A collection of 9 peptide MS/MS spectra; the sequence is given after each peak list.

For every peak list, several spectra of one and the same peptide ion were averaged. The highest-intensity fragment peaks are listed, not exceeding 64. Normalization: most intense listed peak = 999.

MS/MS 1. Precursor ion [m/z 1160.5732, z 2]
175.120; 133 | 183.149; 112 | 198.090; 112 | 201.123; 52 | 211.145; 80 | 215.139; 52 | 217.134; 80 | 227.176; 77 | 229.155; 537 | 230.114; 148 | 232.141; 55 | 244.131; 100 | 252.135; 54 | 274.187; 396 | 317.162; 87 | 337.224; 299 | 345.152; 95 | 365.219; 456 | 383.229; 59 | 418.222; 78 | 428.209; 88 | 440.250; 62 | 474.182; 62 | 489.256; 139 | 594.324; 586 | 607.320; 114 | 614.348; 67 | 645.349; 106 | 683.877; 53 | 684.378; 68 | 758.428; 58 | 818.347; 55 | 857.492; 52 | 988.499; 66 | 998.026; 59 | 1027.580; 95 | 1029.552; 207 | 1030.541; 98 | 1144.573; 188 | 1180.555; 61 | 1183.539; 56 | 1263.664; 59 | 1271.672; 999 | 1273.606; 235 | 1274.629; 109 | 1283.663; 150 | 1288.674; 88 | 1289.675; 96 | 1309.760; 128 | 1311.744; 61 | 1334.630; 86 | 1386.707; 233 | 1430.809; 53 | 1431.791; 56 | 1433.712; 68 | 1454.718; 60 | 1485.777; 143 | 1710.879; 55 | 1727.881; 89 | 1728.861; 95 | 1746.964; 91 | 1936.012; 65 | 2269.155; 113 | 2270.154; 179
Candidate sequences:
- AGGMYLNQVIEN(deam)GDVLGVAWGR (0.99)
Molecular formula: C102H158N28O32S; Bond coverage: 13 of 21; Protein: Uncharacterized transcriptional regulator YjhU (yjhU, P39356)
Peak labels: 175.120 -> y1; 232.141 -> y2; 418.222 -> y3; 489.256 -> y4; 645.349 -> y6; 758.428 -> y7; 818.347 -> b8-NH3; 857.492 -> y8; 1029.552 -> y10; 1030.541 -> y10 M+1; 1144.573 -> y11; 1273.606 -> y12; 1274.629 -> y12 M+1; 1386.707 -> y13; 1485.777 -> y14; 1727.881 -> y16; 1728.861 -> y16 M+1

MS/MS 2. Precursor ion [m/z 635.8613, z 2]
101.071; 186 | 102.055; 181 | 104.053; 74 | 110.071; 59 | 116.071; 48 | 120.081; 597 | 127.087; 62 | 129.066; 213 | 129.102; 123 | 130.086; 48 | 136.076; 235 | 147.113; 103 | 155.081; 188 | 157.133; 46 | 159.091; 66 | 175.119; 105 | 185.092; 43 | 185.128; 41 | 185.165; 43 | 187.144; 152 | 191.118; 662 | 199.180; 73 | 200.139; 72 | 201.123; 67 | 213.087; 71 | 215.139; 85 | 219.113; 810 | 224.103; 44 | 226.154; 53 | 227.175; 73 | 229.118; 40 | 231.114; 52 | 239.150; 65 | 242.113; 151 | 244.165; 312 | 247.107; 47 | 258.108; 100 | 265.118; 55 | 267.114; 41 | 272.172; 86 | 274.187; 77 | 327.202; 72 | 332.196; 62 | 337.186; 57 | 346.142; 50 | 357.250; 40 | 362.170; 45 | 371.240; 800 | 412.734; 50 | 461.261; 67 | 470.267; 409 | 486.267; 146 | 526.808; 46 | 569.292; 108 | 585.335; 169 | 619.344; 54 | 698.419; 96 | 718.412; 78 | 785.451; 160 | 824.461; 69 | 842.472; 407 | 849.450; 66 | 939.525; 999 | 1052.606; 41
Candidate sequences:
- AFLPGSLVDVRP (0.99)
Molecular formula: C59H95N15O16; Bond coverage: 10 of 11; Protein: Small ribosomal subunit protein bS1 (rpsA, P0AG67)
Peak labels: 116.071 -> y1; 120.081 -> immonium F; 127.087 -> internal-PG-CO; 155.081 -> internal-PG; 191.118 -> a2; 201.123 -> internal-SL; 219.113 -> b2; 224.103 -> internal-PGS-H2O; 242.113 -> internal-PGS; 272.172 -> y2; 332.196 -> b3; 371.240 -> y3; 412.734 -> y8-H2O^2; 461.261 -> y9-H2O^2; 470.267 -> y9^2; 486.267 -> b5; 526.808 -> y10^2; 569.292 -> internal-PGSLVD; 585.335 -> y5; 698.419 -> y6; 785.451 -> b8; 824.461 -> y8-H2O; 842.472 -> y8; 939.525 -> y9; 1052.606 -> y10

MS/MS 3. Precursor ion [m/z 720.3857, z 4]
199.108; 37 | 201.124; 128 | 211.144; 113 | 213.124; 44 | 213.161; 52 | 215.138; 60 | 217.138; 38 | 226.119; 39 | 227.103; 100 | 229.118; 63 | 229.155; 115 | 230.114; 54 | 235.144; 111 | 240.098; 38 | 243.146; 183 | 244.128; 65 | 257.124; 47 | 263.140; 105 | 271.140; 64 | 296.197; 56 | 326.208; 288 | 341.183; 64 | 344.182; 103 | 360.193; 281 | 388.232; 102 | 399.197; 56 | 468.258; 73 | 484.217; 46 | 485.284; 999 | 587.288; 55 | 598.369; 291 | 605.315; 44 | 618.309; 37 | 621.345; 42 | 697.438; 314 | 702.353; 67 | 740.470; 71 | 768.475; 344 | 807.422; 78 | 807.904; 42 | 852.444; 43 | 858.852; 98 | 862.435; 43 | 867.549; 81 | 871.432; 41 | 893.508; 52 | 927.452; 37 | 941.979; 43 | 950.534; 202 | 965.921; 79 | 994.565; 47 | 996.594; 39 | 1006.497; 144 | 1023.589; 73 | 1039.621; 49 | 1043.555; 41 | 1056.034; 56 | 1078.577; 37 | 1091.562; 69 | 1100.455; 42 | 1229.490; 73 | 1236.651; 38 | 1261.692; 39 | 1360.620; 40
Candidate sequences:
- AAQQVAALHGGKFPETFEEVAVLPGVGR (0.90)
Molecular formula: C130H204N36O38; Bond coverage: 9 of 27
Peak labels: 199.108 -> internal-PE-CO; 201.124 -> internal-EV-CO; 211.144 -> internal-LP; 213.161 -> internal-VL; 227.103 -> internal-PE; 229.118 -> internal-EV; 243.146 -> y5^2; 257.124 -> internal-QQ; 271.140 -> b3; 388.232 -> y4; 399.197 -> b4; 468.258 -> y5-NH3; 485.284 -> y5; 598.369 -> y6; 697.438 -> y7; 768.475 -> y8; 867.549 -> y9; 941.979 -> b18^2; 996.594 -> y10; 1006.497 -> b19^2; 1056.034 -> b20^2; 1091.562 -> b21^2; 1261.692 -> b13-H2O

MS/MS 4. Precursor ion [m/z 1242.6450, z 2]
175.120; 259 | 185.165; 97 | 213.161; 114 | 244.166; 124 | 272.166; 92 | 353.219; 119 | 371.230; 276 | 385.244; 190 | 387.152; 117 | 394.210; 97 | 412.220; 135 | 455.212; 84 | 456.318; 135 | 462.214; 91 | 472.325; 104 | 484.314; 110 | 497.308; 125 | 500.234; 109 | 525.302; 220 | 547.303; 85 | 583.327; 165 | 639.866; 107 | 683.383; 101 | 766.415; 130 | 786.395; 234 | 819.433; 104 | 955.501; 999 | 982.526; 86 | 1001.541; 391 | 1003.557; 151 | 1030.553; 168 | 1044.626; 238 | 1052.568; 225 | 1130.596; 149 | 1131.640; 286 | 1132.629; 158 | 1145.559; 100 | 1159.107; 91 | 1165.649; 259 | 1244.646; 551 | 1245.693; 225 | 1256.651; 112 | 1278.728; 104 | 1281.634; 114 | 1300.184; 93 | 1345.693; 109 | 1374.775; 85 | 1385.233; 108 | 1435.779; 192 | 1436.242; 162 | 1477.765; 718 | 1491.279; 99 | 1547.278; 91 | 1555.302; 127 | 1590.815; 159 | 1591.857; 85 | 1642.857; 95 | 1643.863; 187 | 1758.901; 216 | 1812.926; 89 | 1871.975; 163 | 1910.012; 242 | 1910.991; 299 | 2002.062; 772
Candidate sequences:
- AEGEILLDGDNILTN(deam)SQDIALLR (0.90)
Molecular formula: C106H178N28O40; Bond coverage: 8 of 22; Protein: Phosphate import ATP-binding protein PstB (pstB, P0AAH0)
Peak labels: 175.120 -> y1; 387.152 -> b4; 472.325 -> y4; 500.234 -> b5; 1030.553 -> y9; 1643.863 -> y15; 1758.901 -> y16; 1871.975 -> y17

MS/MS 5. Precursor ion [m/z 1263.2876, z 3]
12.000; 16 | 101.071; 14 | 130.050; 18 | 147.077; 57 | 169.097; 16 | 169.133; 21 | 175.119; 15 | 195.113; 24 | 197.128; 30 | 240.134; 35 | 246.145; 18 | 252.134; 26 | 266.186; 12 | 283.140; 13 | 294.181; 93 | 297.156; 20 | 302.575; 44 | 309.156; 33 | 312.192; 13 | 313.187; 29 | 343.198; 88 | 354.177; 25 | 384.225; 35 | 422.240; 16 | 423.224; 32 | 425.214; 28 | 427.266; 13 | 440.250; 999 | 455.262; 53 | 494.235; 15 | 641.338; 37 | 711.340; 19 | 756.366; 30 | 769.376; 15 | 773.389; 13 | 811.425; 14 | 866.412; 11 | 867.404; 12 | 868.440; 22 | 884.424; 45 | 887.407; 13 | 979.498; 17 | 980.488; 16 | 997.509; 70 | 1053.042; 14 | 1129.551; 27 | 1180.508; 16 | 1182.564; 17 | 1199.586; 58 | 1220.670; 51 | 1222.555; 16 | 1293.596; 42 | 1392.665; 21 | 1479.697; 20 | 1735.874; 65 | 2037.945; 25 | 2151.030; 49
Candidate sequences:
- ALQAAWDQIMAPSTAAAATSVATDDVHPEVTDIPPVQ (0.85)
Molecular formula: C165H259N43O57S; Bond coverage: 12 of 36
Peak labels: 101.071 -> immonium Q; 130.050 -> y1-NH3; 147.077 -> y1; 169.097 -> internal-AP; 169.133 -> internal-PV-CO; 195.113 -> internal-PP; 197.128 -> internal-PV; 246.145 -> y2; 294.181 -> internal-PPV; 313.187 -> b3; 343.198 -> y3; 384.225 -> b4; 422.240 -> y4-H2O; 423.224 -> y4-NH3; 427.266 -> a5; 440.250 -> y4; 455.262 -> b5; 641.338 -> b6; 756.366 -> b7; 866.412 -> b8-H2O; 867.404 -> b8-NH3; 884.424 -> b8; 979.498 -> b9-H2O; 980.488 -> b9-NH3; 997.509 -> b9; 1182.564 -> b11-NH3; 1199.586 -> b11

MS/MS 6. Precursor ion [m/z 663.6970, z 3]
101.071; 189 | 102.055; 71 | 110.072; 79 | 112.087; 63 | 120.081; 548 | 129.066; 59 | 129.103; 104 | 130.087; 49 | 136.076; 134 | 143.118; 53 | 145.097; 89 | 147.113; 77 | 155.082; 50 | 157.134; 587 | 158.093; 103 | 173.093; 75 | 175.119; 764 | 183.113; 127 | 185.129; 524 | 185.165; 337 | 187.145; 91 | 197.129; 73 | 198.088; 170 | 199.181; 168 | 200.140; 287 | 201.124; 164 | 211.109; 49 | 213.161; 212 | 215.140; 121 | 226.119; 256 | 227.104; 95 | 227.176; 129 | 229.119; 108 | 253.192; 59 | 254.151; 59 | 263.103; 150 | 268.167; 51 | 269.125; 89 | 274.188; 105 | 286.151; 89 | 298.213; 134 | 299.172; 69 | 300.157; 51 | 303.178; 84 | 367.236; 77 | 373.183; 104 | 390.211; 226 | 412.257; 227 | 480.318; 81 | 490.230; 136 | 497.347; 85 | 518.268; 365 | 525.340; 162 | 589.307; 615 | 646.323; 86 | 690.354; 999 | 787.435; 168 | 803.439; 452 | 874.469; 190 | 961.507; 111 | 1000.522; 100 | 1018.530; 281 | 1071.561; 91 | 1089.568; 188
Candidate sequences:
- ALLNIFDIAGSALTAQSQR (0.99)
Molecular formula: C87H145N25O28; Bond coverage: 16 of 18; Protein: Flagellar basal-body rod protein FlgC (flgC, P0ABX2)
Peak labels: 101.071 -> immonium Q; 112.087 -> immonium R-NH3; 120.081 -> immonium F; 129.066 -> internal-AG; 145.097 -> internal-TA-CO; 155.082 -> internal-TA-H2O; 157.134 -> a2; 158.093 -> y1-NH3; 173.093 -> internal-TA; 175.119 -> y1; 185.129 -> b2; 187.145 -> internal-LT-CO; 197.129 -> internal-LT-H2O; 199.181 -> internal-LL-CO; 201.124 -> internal-DI-CO; 215.140 -> internal-LT; 227.176 -> internal-LL; 229.119 -> internal-DI; 263.103 -> internal-FD; 286.151 -> y2-NH3; 298.213 -> b3; 300.157 -> internal-DIA; 303.178 -> y2; 373.183 -> y3-NH3; 390.211 -> y3; 412.257 -> b4; 490.230 -> internal-NIFD; 497.347 -> a5; 518.268 -> y4; 525.340 -> b5; 589.307 -> y5; 690.354 -> y6; 787.435 -> b7; 803.439 -> y7; 874.469 -> y8; 961.507 -> y9; 1000.522 -> y10-H2O; 1018.530 -> y10; 1071.561 -> y11-H2O; 1089.568 -> y11

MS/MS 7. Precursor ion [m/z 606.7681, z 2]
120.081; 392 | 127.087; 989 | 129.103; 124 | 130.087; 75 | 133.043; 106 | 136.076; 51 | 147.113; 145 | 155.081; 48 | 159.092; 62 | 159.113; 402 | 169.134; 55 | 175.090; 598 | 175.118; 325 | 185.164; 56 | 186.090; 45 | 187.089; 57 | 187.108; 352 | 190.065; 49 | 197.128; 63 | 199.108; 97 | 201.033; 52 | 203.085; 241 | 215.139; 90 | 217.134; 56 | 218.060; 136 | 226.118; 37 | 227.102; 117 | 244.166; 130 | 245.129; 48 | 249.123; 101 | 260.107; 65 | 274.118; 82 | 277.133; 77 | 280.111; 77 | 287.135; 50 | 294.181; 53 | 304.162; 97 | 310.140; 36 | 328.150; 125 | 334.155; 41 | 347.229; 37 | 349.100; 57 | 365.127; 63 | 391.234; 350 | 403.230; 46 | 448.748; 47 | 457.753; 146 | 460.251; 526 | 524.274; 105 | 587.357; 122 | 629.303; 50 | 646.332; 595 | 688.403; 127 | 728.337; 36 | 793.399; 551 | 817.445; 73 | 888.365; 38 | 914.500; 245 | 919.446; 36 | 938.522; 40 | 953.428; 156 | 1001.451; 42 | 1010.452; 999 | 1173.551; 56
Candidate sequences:
- AMGC(cam)FWGVER (0.99)
Molecular formula: C53H77N15O14S2; Bond coverage: 8 of 9; Protein: Peptide methionine sulfoxide reductase MsrA (msrA, P0A744)
Peak labels: 120.081 -> immonium F; 133.043 -> immonium C(cam); 159.092 -> immonium W; 175.090 -> a2; 175.118 -> y1; 190.065 -> internal-GC(cam)-CO; 203.085 -> b2; 218.060 -> internal-GC(cam); 260.107 -> b3; 287.135 -> y2-NH3; 304.162 -> y2; 334.155 -> internal-FW; 349.100 -> internal-MGC(cam); 365.127 -> internal-GC(cam)F; 403.230 -> y3; 460.251 -> y4; 629.303 -> y5-NH3; 646.332 -> y5; 793.399 -> y6; 953.428 -> y7; 1010.452 -> y8

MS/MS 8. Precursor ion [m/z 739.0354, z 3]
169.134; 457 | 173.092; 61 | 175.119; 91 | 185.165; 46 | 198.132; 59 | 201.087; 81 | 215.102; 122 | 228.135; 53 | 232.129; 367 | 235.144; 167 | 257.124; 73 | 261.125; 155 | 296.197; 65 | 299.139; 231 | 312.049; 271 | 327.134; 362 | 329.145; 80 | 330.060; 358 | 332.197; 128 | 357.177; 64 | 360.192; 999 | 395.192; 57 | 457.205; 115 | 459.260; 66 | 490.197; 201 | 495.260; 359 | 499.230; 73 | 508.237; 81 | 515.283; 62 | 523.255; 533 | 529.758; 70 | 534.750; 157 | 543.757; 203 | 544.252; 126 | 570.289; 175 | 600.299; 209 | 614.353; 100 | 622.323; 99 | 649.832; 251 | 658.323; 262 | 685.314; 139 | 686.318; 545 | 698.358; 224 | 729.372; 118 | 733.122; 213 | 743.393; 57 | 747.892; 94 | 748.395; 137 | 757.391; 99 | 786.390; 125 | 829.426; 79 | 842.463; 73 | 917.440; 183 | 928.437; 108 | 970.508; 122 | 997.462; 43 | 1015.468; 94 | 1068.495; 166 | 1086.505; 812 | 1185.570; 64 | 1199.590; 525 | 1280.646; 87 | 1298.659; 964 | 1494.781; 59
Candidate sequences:
- AEQQLDKDSAIVPVYYYVN (0.99)
Molecular formula: C101H151N23O33; Bond coverage: 15 of 18; Protein: Periplasmic oligopeptide-binding protein OppA (oppA, P23843)
Peak labels: 173.092 -> a2; 201.087 -> b2; 215.102 -> y2-NH3; 232.129 -> y2; 257.124 -> internal-QQ; 296.197 -> internal-VPV; 299.139 -> internal-YY-CO; 327.134 -> internal-YY; 329.145 -> b3; 357.177 -> internal-QLD; 360.192 -> internal-PVY; 395.192 -> y3; 457.205 -> b4; 459.260 -> internal-VPVY; 490.197 -> internal-YYY; 499.230 -> b9-H2O^2; 508.237 -> b9^2; 523.255 -> internal-PVYY; 534.750 -> b10-H2O^2; 543.757 -> b10^2; 544.252 -> b10^2 M+1; 570.289 -> b5; 600.299 -> b11^2; 649.832 -> b12^2; 685.314 -> b6; 686.318 -> internal-PVYYY; 698.358 -> b13^2; 747.892 -> b14^2; 748.395 -> b14^2 M+1; 829.426 -> b15^2; 917.440 -> y7; 928.437 -> b8; 997.462 -> b9-H2O; 1015.468 -> b9; 1068.495 -> b10-H2O; 1086.505 -> b10; 1199.590 -> b11; 1280.646 -> b12-H2O; 1298.659 -> b12; 1494.781 -> b14

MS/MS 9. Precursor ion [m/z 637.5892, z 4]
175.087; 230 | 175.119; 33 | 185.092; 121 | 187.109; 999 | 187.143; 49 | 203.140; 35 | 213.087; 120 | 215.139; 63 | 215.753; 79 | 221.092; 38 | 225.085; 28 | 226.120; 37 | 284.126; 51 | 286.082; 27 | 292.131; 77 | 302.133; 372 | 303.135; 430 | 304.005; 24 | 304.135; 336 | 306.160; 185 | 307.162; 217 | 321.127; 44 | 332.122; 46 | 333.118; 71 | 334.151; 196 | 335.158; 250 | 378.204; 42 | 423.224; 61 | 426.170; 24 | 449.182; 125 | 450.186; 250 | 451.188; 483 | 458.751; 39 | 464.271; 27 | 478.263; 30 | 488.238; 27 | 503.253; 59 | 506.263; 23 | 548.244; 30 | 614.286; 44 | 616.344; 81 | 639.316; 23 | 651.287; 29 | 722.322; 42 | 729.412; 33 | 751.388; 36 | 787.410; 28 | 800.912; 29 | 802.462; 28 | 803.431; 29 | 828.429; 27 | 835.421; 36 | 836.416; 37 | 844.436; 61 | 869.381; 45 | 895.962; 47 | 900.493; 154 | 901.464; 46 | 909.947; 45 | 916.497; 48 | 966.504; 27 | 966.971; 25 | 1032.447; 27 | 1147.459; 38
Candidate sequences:
- AAITAAYRRPETEAVSMLLEQAR (0.90)
Molecular formula: C109H183N33O35S; Bond coverage: 8 of 22; Protein: Bifunctional protein PutA (putA, P09546)
Peak labels: 175.119 -> y1; 503.253 -> y4; 616.344 -> y5; 729.412 -> y6; 751.388 -> b14^2; 787.410 -> y14^2; 800.912 -> b15^2; 835.421 -> b16-H2O^2; 844.436 -> b16^2; 901.464 -> b17-NH3^2; 909.947 -> b17^2; 966.504 -> b18^2

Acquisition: Source species: Escherichia coli. Precursors were fragmented using HCD.